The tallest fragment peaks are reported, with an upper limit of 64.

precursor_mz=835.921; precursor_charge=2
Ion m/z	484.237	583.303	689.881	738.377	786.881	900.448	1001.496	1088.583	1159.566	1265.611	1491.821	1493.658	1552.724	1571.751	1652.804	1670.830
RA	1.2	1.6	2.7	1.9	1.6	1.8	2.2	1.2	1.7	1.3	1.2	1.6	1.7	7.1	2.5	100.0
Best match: VPESVASTYATFATAR (good)
Chemical formula: C74H115N19O25 | Share of listed intensity explained: 87% | Source protein: Involucrin repeat protein (PDIGIT_LOCUS8167, A0A9W4XNM9) | Position in protein: 70-85 | Protein's organism: Periconia digitata | Observed mass: 1669.827 Da
Ion assignments: 1670.830 prec, 1571.751 y15, 1001.496 y9, 900.448 y8, 1159.566 y11, 583.303 b6

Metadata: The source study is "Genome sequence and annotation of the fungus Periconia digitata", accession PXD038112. Sample: Periconia digitata. Sample conditions: strain: Y3 (CNCM I-4278); material: mycelium. Protease: trypsin. These spectra were measured on timsTOF Pro.